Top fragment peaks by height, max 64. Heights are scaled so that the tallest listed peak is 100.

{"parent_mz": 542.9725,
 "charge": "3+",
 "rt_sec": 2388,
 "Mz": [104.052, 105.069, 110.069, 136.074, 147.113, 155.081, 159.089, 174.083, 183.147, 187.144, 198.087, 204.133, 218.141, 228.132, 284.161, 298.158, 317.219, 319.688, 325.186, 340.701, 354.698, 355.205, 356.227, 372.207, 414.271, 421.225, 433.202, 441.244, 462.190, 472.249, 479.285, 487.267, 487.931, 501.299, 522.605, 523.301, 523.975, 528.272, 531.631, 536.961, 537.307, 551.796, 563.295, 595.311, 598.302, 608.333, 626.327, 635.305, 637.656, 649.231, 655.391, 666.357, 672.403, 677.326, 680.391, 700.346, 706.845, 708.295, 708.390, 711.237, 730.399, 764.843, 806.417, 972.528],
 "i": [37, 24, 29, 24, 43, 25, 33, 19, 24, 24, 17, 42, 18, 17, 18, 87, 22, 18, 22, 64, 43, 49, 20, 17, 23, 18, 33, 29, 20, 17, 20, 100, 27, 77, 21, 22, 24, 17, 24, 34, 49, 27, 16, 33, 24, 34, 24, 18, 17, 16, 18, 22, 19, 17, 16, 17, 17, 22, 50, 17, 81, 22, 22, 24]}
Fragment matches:
147.11 → y1
204.13 → y2
317.22 → y3
414.27 → y4
501.30 → y5
672.40 → y6
441.24 → b4
421.23 → y7-NH3++
536.96 → parent-H2O+++
537.31 → parent-NH3+++
228.13 → int GLG
104.05 → immonium M
159.09 → immonium W
Candidate: MPIVGLGTWK(+43.01)SPLGK, fairly confident, 85%
Share of listed intensity explained: 24%
Bonds covered: 7 of 14
Order not fixed by the main ion series: M1-V4, G5-W9

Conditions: The sample analysed here came from Homo sapiens. Conditions of this sample: strain: HepaRG; material: differentiated HepaRG cells. The sample was digested using trypsin. MS used: 6550 iFunnel Q-TOF LC/MS.